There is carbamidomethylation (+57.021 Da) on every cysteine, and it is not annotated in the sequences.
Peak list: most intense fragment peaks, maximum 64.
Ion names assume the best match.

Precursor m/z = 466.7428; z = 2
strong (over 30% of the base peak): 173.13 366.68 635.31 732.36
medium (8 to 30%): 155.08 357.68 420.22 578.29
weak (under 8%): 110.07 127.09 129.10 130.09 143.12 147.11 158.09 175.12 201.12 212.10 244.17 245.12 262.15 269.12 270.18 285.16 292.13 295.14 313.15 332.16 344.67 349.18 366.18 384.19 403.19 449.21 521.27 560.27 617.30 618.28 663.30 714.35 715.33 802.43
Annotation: 175.12 is y1, 262.15 is y2, 349.18 is y3, 420.22 is y4, 521.27 is y5, 578.29 is y6, 635.31 is y7, 732.36 is y8, 366.68 is y8^2, 201.12 is b2, 158.09 is y1-NH3, 245.12 is y2-NH3, 332.16 is y3-NH3, 403.19 is y4-NH3, 560.27 is y6-H2O, 617.30 is y7-H2O, 618.28 is y7-NH3, 714.35 is y8-H2O, 715.33 is y8-NH3, 357.68 is y8-H2O^2, 173.13 is a2, 270.18 is a3, 127.09 is int PG-CO, 155.08 is int PG, 212.10 is int PGG, 313.15 is int PGGT, 384.19 is int PGGTA
Call: SLPGGTASSR (confidence 0.99)
Molecular formula: C37H65N13O15
Precursor error: -1.4 ppm
Explained intensity: 94%
Bonds covered: 8 of 9
Taxon: Homo sapiens
Precursor neutral mass: 931.471 Da

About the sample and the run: Species of origin: Homo sapiens. The sample: clinical group: histologically normal; time: adult; material: CD8+ T cells; extract: basic reversed-phase peptide fractionation; method: basic reversed-phase fractionation, LTQ Orbitrap Elite; fraction: 18. Protein digestion was performed with trypsin. Fragmentation was done with HCD.